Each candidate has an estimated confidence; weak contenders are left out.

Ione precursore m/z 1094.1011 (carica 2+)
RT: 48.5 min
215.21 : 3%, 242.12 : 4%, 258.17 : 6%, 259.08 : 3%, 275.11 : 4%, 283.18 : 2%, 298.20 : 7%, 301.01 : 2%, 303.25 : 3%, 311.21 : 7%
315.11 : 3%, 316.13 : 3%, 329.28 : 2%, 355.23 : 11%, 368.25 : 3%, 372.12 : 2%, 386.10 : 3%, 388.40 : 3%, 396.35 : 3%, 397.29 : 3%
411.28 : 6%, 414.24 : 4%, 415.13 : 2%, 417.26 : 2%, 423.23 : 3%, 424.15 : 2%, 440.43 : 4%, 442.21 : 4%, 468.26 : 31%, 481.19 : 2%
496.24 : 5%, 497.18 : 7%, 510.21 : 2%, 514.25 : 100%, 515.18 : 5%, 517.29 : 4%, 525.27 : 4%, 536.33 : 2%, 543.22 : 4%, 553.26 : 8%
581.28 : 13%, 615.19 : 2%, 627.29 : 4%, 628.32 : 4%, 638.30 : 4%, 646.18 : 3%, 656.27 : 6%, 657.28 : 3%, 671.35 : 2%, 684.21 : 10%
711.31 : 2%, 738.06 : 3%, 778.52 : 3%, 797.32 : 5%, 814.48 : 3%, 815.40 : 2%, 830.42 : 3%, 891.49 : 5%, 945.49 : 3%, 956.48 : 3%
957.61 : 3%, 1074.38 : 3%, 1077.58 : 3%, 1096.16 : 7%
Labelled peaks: 258.17 is y2-NH3, 275.11 is y2, 311.21 is b3-H2O, 329.28 is b3, 388.40 is y3, 414.24 is a4, 442.21 is b4, 517.29 is y4, 525.27 is b5-H2O, 543.22 is b5, 638.30 is b6-H2O, 646.18 is y5, 656.27 is b6, 657.28 is b6 isotope, 797.32 is b8-NH3, 814.48 is b8, 830.42 is y7, 945.49 is y8, 956.48 is b10
Potential peptides:
1. KVTLTISAAASAQDALEEIQK, probability 0.99
Chemical formula: C94H163N25O34; Monoisotopic mass: 2186.1794 Da; Precursor error: +3.8 ppm; Intensity explained: 20%; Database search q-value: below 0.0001; Species: Bacillus subtilis; Observed mass: 2186.188 Da; Stretches of unproven order: K1-T3, S7-A8, S11-Q13, A15-L16, Q20-K21

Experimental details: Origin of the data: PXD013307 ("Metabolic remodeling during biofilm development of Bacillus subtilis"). In terms of species, the sample is from Bacillus subtilis subsp. subtilis NCIB 3610 = ATCC 6051 = DSM 10. Experimental condition: strain: NCIB 3610; material: pellicle biofilm cells; time: 32 h. Proteolysis was carried out with trypsin. The spectra were recorded with HCD fragmentation. Fragment tolerance: 0.5 m/z.